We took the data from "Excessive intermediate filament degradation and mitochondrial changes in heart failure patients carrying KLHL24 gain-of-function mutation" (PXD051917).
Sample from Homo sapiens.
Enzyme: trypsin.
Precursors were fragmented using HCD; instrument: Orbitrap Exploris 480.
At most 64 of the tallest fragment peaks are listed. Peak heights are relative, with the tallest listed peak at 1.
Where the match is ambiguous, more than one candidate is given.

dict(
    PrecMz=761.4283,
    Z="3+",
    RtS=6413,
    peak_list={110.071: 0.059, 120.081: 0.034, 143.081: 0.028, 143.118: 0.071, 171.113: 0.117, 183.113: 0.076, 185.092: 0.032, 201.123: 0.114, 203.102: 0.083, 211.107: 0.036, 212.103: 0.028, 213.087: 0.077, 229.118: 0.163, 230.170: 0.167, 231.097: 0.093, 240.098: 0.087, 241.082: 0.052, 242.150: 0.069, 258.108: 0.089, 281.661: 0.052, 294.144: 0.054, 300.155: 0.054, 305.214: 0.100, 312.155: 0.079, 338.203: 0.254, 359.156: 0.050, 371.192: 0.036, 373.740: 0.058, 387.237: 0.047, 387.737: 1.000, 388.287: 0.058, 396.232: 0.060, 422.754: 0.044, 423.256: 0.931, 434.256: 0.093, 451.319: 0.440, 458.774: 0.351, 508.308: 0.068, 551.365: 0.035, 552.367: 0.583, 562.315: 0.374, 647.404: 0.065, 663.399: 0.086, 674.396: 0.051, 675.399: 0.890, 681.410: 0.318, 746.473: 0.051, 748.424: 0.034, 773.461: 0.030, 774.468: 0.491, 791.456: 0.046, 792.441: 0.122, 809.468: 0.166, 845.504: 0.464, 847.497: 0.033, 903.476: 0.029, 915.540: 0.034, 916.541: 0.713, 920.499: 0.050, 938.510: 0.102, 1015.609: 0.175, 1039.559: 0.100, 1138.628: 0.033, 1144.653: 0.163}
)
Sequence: (tmtpro)-EQLVAAVEVTEQETK(tmtpro)
Posterior probability: 99%
Modifications: a TMTpro tag on the N-terminus and a TMTpro tag on K15 | Calculated mass: 2281.2662 Da | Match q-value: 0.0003 | Source protein: Isoform 3 of Obscurin (OBSCN, Q5VST9-3) | Location: 6213-6227 | Organism: Homo sapiens | Measured neutral mass: 2281.263 Da
Marked peaks:
451.319	y1
552.367	y2
681.410	y3
809.468	y4
938.510	y5
1039.559	y6
1138.628	y7
434.256	b1
562.315	b2
675.399	b3
774.468	b4
845.504	b5
916.541	b6
1015.609	b7
1144.653	b8
663.399	y3-H2O
791.456	y4-H2O
792.441	y4-NH3
396.232	y4-H2O^2+
920.499	y5-H2O
647.404	a3
746.473	a4
143.081	int. AA
143.118	int. VA-CO
171.113	int. VA
183.113	int. VT-H2O
201.123	int. VT
203.102	int. TE-CO
211.107	int. VE-H2O
213.087	int. TE-H2O
229.118	int. VE
231.097	int. TE
240.098	int. EQ-H2O
242.150	int. QL
258.108	int. EQ
300.155	int. AVE
359.156	int. TEQ
371.192	int. AAVE
305.214	intact tag